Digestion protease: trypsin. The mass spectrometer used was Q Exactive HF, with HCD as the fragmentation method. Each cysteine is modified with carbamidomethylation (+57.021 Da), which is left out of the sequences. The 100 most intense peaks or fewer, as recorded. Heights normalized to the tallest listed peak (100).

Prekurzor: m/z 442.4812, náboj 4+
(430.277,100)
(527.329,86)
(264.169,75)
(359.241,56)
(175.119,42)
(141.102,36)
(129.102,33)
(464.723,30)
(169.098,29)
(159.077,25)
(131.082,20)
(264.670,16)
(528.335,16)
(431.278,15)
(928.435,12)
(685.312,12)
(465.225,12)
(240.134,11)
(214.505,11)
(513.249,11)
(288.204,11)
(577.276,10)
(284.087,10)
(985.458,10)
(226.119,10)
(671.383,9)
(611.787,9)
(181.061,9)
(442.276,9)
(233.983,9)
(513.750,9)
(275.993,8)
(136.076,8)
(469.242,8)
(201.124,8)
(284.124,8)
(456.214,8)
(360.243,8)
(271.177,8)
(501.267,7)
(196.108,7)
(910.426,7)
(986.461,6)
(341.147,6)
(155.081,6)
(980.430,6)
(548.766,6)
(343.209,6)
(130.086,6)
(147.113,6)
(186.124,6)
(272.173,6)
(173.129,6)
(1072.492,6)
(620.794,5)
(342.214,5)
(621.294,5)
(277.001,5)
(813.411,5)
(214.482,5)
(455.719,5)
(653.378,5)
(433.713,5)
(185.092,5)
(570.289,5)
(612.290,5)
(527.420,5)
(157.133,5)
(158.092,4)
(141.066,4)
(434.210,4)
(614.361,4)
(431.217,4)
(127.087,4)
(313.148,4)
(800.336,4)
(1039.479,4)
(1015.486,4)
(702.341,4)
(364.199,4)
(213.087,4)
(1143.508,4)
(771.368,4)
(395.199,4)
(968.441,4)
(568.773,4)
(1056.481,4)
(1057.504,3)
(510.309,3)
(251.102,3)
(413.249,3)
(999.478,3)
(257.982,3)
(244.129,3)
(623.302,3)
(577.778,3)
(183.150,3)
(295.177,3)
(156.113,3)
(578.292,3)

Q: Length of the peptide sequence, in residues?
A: The peptide has 18 residues.

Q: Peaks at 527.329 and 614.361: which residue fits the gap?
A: Delta = 87.032; match: serine (S) (residue mass 87.032).

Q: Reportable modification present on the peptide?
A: Nope.

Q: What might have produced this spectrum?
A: KGPGETDKDPAGSPAALR
Assignment confidence: 99%

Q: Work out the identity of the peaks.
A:
127.087 → int. GP-CO
155.081 → int. GP
158.092 → y1-NH3
169.098 → b2-NH3
175.119 → y1
185.092 → int. SP
186.124 → b2
213.087 → int. DP
226.119 → b5-H2O(2+)
240.134 → int. PAA
244.129 → int. DK
264.169 → y5(2+)
264.670 → y5(2+) isotope
271.177 → y2-NH3
284.124 → int. PGE
288.204 → y2
313.148 → int. PAGS
341.147 → int. GPGE
342.214 → y3-NH3
359.241 → y3
360.243 → y3 isotope
413.249 → y4-NH3
430.277 → y4
431.278 → y4 isotope
455.719 → b9-H2O(2+)
456.214 → b9-NH3(2+)
464.723 → b9(2+)
465.225 → b9(2+) isotope
469.242 → b5
510.309 → y5-NH3
513.249 → b10(2+)
513.750 → b10(2+) isotope
527.329 → y5
528.335 → y5 isotope
548.766 → b11(2+)
570.289 → b6
577.276 → b12(2+)
577.778 → b12(2+) isotope
611.787 → b13-H2O(2+)
612.290 → b13-H2O(2+) isotope
614.361 → y6
620.794 → b13(2+)
621.294 → b13(2+) isotope
653.378 → y7-H2O
671.383 → y7
685.312 → b7
813.411 → b8
910.426 → b9-H2O
928.435 → b9

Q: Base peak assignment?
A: The signal at m/z 430.277 corresponds to y4, namely the last 4 residues (AALR), charge 1+.